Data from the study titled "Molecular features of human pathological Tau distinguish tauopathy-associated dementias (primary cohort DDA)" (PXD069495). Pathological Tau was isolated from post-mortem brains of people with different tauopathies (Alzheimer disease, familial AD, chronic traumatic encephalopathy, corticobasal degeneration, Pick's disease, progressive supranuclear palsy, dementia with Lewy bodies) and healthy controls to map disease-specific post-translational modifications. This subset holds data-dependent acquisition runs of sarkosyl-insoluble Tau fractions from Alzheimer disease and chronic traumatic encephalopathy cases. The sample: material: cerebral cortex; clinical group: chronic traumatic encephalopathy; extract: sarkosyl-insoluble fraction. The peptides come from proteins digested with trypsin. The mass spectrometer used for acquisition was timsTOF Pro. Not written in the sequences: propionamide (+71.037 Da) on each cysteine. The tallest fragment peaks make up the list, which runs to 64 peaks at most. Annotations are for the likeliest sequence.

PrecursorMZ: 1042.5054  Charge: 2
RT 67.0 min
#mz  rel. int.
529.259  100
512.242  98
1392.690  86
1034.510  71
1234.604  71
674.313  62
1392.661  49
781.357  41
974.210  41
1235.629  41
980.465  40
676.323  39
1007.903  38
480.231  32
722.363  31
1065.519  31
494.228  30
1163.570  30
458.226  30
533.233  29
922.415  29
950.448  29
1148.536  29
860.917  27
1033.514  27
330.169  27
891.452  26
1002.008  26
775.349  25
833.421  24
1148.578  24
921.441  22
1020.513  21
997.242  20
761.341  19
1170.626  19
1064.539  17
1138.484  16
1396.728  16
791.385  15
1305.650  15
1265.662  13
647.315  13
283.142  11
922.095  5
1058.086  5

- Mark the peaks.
    330.169 int. TVE
  458.226 b4
  480.231 y3
  512.242 b5-NH3
  529.259 b5
  674.313 b6-H2O
  761.341 b7-H2O
  921.441 b9
  1020.513 b10
  1033.514 p-H2O(2+)
  1064.539 y8
  1148.578 b11
  1163.570 y9
  1170.626 y10-CH4SO
  1234.604 y10
  1305.650 y11
  1392.690 y12

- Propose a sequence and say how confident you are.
  QTVEAYSAAVQSQLQWM[+15.9949]K - 99%